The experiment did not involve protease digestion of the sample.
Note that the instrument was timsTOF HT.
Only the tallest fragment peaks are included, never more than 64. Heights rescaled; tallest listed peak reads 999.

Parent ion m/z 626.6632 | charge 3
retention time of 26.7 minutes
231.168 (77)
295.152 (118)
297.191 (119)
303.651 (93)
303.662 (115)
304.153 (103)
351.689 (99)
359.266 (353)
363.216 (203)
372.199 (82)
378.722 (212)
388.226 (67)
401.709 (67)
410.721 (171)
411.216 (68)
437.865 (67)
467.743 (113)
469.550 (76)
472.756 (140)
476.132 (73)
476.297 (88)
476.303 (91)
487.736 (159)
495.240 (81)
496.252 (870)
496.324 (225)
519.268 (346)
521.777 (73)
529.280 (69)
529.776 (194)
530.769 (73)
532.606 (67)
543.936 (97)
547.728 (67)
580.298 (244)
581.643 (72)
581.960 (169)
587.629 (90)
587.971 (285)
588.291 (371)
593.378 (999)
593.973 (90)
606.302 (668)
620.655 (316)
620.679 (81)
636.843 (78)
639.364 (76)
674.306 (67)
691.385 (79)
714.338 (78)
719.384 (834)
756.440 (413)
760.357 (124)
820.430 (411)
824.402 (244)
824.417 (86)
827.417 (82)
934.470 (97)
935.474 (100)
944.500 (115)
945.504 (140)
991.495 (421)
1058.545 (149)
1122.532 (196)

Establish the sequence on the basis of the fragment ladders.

Precursor m/z 626.6632 at 3+ works out to 1876.968 Da neutral mass.

y-ion series, C-terminus onward, starting at 19.018 (water plus a proton):
y2 231.168: +212.150 = tentatively L/I + V, order unknown
y3 359.266: +128.098 = K
y4 496.324: +137.058 = H
y5 593.378: +97.054 = P
y6 756.440: +163.062 = Y
y8 944.500: +188.060 = tentatively G + M, or S + T, order unknown
y9 1058.545: +114.045 = N
From the final y ion to the whole peptide (MH+): 819.43 = a gap that this step does not resolve

Start at 1.007 (a proton) and follow the b series from the N-terminus:
b 372.199: +371.192 = a gap that this step does not resolve
b 519.268: +147.069 = F
b 606.302: +87.034 = S
b 719.384: +113.082 = L/I
b 820.430: +101.046 = T
b 934.470: +114.040 = N
b 991.495: +57.025 = G
b 1122.532: +131.037 = M

Together the steps give <gap 371.192>FSLTNGMYPHK<gap 212.150>, with each open stretch written as its mass. L = Leu or Ile.

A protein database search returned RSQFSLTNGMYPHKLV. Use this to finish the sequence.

The gap of 371.192 is RSQ, calculated 371.192.
The gap of 212.150 is LV, calculated 212.152.
Total: 1876.962 Da calculated, 1876.968 Da from the precursor.

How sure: 99%
What each peak is:
mz,ion
231.168,y2 +LV
359.266,y3 +K
496.324,y4 +H
593.378,y5 +P
297.191,y5²⁺
756.440,y6 +Y
378.722,y6²⁺
944.500,y8 +GM
472.756,y8²⁺
1058.545,y9 +N
529.776,y9²⁺
580.298,y10²⁺ +T
636.843,y11²⁺ +L
372.199,b3 +RSQ
519.268,b4 +F
606.302,b5 +S
303.651,b5²⁺
719.384,b6 +L
820.430,b7 +T
410.721,b7²⁺
934.470,b8 +N
467.743,b8²⁺
991.495,b9 +G
496.252,b9²⁺
1122.532,b10 +M
760.357,b13²⁺ +YPH
824.402,b14²⁺ +K
588.291,b5-H2O
401.709,b7-H2O²⁺
487.736,b9-NH3²⁺
691.385,a6
620.655,p-H2O³⁺
363.216,int. PHK
476.297,int. PHKL
935.474,b8 iso1